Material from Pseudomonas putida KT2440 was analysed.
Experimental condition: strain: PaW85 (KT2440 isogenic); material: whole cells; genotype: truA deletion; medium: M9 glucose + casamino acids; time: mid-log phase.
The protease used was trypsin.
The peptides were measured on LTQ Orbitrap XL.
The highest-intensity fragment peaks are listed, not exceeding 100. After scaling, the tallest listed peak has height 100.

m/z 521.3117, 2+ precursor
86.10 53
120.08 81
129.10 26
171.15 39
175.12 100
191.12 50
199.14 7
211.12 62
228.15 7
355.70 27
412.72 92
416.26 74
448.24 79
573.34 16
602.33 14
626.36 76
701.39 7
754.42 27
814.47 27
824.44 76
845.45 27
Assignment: ARLVADQIR, probability 0.99
PTMs: none
Monoisotopic mass: 1040.6091 Da
Matched intensity: 46%
Cleavages seen: 6 of 8
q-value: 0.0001
Neutral mass: 1040.609 Da
Fragment assignments:
* 175.12 = y1+
* 416.26 = y3+
* 602.33 = y5+
* 701.39 = y6+
* 814.47 = y7+
* 228.15 = b2+
* 626.36 = b6+
* 754.42 = b7+
* 211.12 = b2-NH3+
* 86.10 = L/I immonium